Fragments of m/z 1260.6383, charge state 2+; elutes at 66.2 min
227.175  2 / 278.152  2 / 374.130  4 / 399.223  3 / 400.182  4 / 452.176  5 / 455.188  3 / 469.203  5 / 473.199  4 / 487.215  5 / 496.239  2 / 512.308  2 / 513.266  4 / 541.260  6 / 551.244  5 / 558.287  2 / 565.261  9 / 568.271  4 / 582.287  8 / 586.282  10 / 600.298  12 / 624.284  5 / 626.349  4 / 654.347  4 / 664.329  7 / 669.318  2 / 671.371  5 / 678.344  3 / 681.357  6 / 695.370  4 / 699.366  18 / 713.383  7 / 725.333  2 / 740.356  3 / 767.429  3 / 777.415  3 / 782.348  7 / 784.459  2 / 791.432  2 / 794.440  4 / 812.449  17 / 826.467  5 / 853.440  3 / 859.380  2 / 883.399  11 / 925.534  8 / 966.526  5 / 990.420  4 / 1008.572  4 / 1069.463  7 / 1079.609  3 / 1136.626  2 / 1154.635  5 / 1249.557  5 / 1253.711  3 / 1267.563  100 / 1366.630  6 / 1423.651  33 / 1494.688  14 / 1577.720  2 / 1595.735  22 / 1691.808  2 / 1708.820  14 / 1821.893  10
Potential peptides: {"VSNGDLIIITAGVPTGETGTTNMMK": "almost certain"}
Calculated mass: 2519.2611 Da | Precursor error: +0.4 ppm | Bond coverage: 15 of 24 | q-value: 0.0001 | From protein: Pyruvate kinase (pyk, Q99TG5) | Residues: 444-468 | Organism: Staphylococcus aureus | Order not fixed by the main ion series: V1-D5, P14-T15, G16-E17, T21-M23, M24-K25
What each peak is: 227.18 int(LI); 278.15 y_2; 374.13 int(SNGD); 399.22 int(GDLI); 400.18 int(NGDL); 455.19 b_5-H2O; 473.20 b_5; 558.29 a_6; 568.27 b_6-H2O; 586.28 b_6; 624.28 y_5; 671.37 a_7; 681.36 b_7-H2O; 699.37 b_7; 725.33 y_6; 782.35 y_7; 784.46 a_8; 794.44 b_8-H2O; 812.45 b_8; 883.40 y_8; 925.53 b_9; 1008.57 b_10-H2O; 1069.46 y_10; 1079.61 b_11-H2O; 1136.63 b_12-H2O; 1154.64 b_12; 1249.56 y_12-H2O; 1253.71 b_13; 1267.56 y_12; 1366.63 y_13; 1423.65 y_14; 1494.69 y_15; 1577.72 y_16-H2O; 1595.74 y_16; 1691.81 y_17-NH3; 1708.82 y_17; 1821.89 y_18

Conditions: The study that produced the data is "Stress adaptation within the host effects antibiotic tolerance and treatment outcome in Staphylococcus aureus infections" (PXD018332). Organism of origin: Staphylococcus aureus. The study asks how host-mediated stress (acidic pH, neutrophils, murine abscesses) and antibiotic treatment promote antibiotic-tolerant persisters in Staphylococcus aureus. Proteomics of insoluble protein fractions was used to link protein aggregation with dormancy and regrowth. The sample: extract: insoluble protein fraction, trypsin digest. Proteins were proteolysed with trypsin. Tandem mass spectra were obtained on Q Exactive.